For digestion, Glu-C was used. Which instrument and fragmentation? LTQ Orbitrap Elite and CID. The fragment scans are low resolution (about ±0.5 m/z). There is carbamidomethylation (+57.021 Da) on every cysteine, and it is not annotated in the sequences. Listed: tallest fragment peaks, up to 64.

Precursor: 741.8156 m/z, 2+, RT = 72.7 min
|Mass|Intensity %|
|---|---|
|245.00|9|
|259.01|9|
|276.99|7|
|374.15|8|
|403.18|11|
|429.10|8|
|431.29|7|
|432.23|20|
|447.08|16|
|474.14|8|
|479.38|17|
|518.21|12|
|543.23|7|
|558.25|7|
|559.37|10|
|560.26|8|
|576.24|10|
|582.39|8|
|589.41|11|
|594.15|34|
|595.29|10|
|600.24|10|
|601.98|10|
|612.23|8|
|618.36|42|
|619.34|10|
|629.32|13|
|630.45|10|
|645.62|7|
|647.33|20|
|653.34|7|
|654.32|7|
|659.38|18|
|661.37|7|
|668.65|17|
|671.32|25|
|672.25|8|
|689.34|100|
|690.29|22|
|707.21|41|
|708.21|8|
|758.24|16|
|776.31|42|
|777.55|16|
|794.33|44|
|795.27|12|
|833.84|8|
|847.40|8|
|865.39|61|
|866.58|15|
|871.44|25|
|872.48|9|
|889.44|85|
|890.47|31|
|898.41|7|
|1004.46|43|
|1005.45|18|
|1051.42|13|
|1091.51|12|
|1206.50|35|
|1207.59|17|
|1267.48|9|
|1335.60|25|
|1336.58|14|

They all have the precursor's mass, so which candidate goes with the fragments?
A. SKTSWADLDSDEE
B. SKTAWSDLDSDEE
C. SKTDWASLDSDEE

Candidate C, SKTDWASLDSDEE. The matched b and y ions number 13 for A, 13 for B and 18 for C.

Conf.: 99%
Peak labels: [(259.01, "y2-H2O"), (276.99, "y2"), (374.15, "y3-H2O"), (432.23, "b4"), (576.24, "y5-H2O"), (594.15, "y5"), (595.29, "y5 13C"), (600.24, "b5-H2O"), (618.36, "b5"), (619.34, "b5 13C"), (661.37, "a6"), (671.32, "b6-H2O"), (689.34, "b6"), (690.29, "b6 13C"), (707.21, "y6"), (708.21, "y6 13C"), (776.31, "b7"), (794.33, "y7"), (795.27, "y7 13C"), (847.40, "y8-H2O"), (865.39, "y8"), (866.58, "y8 13C"), (871.44, "b8-H2O"), (872.48, "b8-H2O 13C"), (889.44, "b8"), (890.47, "b8 13C"), (1004.46, "b9"), (1005.45, "b9 13C"), (1051.42, "y9"), (1091.51, "b10"), (1206.50, "b11"), (1207.59, "b11 13C"), (1267.48, "y11"), (1335.60, "b12"), (1336.58, "b12 13C")]